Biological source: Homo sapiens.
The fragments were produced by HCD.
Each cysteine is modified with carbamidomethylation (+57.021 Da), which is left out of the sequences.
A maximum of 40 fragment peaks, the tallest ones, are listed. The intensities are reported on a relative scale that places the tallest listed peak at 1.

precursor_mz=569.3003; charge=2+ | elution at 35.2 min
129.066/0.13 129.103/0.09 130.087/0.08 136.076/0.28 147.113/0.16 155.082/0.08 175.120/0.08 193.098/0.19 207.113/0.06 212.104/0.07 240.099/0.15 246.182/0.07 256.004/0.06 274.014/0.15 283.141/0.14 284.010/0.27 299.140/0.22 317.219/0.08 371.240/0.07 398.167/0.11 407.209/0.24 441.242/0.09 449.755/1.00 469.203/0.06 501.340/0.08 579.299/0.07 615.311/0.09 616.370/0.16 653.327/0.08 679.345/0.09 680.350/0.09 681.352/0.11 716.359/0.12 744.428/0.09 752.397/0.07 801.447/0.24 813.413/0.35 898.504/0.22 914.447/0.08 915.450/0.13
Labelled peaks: 129.103 y1-H2O, 130.087 y1-NH3, 147.113 y1, 155.082 internal-PG, 212.104 a2, 240.099 b2, 246.182 y2, 283.141 internal-QPG, 317.219 y3, 398.167 internal-PGQD, 441.242 y9-NH3++, 449.755 y9++, 469.203 internal-PGQDA, 501.340 y5, 616.370 y6, 744.428 y7, 801.447 y8, 898.504 y9
Possible sequences: {"(pyro)-QQPGQDALAVK": 0.99}
Mods: cyclisation to pyroglutamate on the N-terminus
Error: +3.0 ppm
Explained intensity: 49%
Cleavages seen: 8 of 10
Protein match: E3 SUMO-protein ligase ZBED1 (ZBED1, O96006)
Position in protein: 103-113
Protein's organism: Homo sapiens
Neutral mass: 1136.586 Da
Order not shown by the fragments: Q1-Q2, A7-L8